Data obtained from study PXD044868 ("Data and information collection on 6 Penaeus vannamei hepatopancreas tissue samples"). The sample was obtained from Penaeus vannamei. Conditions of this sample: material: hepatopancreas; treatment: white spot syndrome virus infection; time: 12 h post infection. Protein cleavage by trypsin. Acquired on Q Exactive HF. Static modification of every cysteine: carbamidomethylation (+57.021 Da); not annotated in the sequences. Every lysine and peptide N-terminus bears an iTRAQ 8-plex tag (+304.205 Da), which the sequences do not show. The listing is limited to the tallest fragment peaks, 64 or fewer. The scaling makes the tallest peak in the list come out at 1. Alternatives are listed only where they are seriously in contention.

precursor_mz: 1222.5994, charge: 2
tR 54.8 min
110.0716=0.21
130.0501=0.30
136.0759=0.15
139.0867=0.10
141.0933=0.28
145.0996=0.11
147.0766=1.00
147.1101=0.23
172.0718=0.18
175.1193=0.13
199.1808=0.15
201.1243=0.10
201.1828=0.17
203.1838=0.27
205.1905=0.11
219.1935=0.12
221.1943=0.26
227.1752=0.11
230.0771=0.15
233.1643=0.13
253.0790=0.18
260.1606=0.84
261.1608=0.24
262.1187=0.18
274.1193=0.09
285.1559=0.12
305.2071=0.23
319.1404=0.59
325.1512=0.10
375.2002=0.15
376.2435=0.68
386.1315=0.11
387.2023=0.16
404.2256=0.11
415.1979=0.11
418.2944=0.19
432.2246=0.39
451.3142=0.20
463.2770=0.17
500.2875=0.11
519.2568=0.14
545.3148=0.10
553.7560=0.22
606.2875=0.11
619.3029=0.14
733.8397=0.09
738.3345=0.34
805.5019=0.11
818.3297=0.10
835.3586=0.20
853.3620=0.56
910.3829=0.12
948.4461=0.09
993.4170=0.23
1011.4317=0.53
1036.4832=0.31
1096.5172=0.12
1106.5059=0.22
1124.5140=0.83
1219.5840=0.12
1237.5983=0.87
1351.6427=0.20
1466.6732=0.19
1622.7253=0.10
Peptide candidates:
1. ASCDDGTLINDSSLGNFIIQ (confidence 99%)
PTMs: only the fixed ones | Matched intensity: 66% | Cleavages seen: 12 of 19 | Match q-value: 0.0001 | Protein: Leucine rich repeat only protein 3 (A0A2R3SJZ5) | Position in protein: 331-350 | Species: Penaeus vannamei | Precursor neutral mass: 2443.184 Da | Peptide ends: one end was not made by the enzyme | Order not fixed by the main ion series: C3-D4, S12-I18
Marked peaks: y1 at 147.0766, y2 at 260.1606, b1 at 376.2435, b2 at 463.2770, b4 at 738.3345, b5 at 853.3620, b6 at 910.3829, b7 at 1011.4317, b8 at 1124.5140, b9 at 1237.5983, b10 at 1351.6427, b11 at 1466.6732, y1-NH3 at 130.0501, b5-H2O at 835.3586, b7-H2O at 993.4170, b8-H2O at 1106.5059, b9-H2O at 1219.5840, b13-H2O at 1622.7253, a8 at 1096.5172, internal GN at 172.0718, internal LI-CO at 199.1808, internal SL at 201.1243, internal LI at 227.1752, internal ND at 230.0771, internal FI-CO at 233.1643, internal FI at 261.1608, internal NF at 262.1187, internal LGN at 285.1559, internal GNF at 319.1404, internal NFI at 375.2002, internal LGNF at 432.2246